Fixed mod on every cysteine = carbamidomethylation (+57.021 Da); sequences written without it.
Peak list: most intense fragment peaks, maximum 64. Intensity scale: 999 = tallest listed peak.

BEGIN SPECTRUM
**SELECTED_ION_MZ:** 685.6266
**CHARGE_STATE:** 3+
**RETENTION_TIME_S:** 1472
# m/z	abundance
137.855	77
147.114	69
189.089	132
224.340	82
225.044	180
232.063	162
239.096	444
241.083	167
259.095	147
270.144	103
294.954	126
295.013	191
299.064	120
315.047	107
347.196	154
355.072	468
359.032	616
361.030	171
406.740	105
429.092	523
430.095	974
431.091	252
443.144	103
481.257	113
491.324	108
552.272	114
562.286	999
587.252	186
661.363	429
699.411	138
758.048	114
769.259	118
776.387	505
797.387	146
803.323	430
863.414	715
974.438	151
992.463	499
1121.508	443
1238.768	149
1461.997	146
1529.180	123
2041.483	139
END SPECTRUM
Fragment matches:
- y1, 147.114
- b2, 189.089
- internal EE-H2O, 241.083
- internal EE, 259.095
- y3, 347.196
- y5, 562.286
- y6, 661.363
- y7, 776.387
- b7, 803.323
- y8, 863.414
- y9-H2O, 974.438
- y9, 992.463
- y10, 1121.508
Assignment: TSEENNQMEESDVSQAEK
Confidence: very strong
Elemental formula: C79H127N23O39S | Calculated monoisotopic mass: 2053.8382 Da | Error: +9.6 ppm | Intensity explained: 43% | Backbone bonds with an ion: 10 of 17 | Protein: Serine/threonine-protein phosphatase 4 regulatory subunit 2 (PPP4R2, Q9NY27) | Location: 339-356 | Organism: Homo sapiens

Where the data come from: The sample originates from Homo sapiens. Acquired with HCD fragmentation.